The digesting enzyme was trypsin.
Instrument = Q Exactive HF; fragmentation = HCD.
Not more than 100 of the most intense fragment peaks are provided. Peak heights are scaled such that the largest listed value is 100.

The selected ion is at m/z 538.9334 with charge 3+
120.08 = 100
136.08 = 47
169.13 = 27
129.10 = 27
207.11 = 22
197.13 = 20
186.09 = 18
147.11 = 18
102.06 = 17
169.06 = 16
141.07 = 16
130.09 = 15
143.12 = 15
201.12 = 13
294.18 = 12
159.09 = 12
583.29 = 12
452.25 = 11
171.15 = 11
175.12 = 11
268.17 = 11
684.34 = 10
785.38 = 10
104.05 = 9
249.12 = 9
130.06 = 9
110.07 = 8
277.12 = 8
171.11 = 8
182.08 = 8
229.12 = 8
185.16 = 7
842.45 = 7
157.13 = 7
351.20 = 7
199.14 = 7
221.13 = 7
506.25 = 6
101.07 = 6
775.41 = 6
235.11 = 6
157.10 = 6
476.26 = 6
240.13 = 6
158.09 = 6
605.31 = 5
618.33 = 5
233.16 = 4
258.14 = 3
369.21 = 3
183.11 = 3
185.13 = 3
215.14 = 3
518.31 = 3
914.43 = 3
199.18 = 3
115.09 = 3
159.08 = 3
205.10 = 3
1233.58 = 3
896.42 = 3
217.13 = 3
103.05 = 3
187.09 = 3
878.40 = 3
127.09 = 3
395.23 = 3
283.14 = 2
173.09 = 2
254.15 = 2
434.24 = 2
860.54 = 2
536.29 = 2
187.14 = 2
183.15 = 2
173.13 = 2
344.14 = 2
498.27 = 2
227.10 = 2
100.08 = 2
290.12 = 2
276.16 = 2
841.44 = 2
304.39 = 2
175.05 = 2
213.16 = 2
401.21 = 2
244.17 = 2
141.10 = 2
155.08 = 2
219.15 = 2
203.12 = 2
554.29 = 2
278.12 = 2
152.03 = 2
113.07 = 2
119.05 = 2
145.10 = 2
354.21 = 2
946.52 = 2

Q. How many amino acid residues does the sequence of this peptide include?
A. Its length is 15 residues.

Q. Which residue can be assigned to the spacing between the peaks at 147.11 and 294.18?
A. gap=147.07; residue=phenylalanine (F); residue mass=147.07

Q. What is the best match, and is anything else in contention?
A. ANPTAVFETTMGTFK, probability 99%

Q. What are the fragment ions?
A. y1 +K 147.11; y2 +F 294.18; y3 +T 395.23; y4 +G 452.25; y5 +M 583.29; y6 +T 684.34; y7 +T 785.38; y8 +E 914.43; b2 +AN 186.09; b3 +P 283.14; b6 +TAV 554.29; y1-H2O 129.10; y1-NH3 130.09; y4-H2O 434.24; y8-H2O 896.42; b2-NH3 169.06; a2 158.09; internal-TMG 290.12; internal-PTAV 369.21; immonium E 102.06; immonium M 104.05; immonium F 120.08; b2 isotope 187.09

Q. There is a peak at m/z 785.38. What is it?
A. The ion observed at m/z 785.38 is y7. It represents the last 7 residues (TTMGTFK), charge 1+.

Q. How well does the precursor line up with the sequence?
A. Referenced to the computed m/z of 538.9326, the error is +1.5 ppm.